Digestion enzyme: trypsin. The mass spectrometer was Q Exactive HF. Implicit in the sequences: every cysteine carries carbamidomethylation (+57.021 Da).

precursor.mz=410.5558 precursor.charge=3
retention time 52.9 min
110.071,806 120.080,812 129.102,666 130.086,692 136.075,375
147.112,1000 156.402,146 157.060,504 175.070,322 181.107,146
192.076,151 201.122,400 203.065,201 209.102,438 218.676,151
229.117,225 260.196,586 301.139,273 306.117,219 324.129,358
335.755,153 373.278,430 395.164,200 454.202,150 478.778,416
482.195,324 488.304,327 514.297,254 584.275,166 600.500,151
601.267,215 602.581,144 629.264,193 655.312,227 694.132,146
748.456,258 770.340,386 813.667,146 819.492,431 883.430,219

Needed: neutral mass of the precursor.
1228.646 Da, which is the difference m/z − 1.00728 multiplied by 3.

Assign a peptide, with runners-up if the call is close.
SDAHAFLDILK 0.99

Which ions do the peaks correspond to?
mz,ion
147.112,y1
260.196,y2
373.278,y3
488.304,y4
748.456,y6
819.492,y7
478.778,y8^2+
514.297,y9^2+
203.065,b2
482.195,b5
629.264,b6
129.102,y1-H2O
130.086,y1-NH3
175.070,a2
454.202,a5
601.267,a6
181.107,int. AH-CO
201.122,int. LD-CO
209.102,int. AH
229.117,int. LD
324.129,int. DAH
395.164,int. DAHA
110.071,imm(H)
120.080,imm(F)

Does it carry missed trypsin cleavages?
Missed cleavages: none.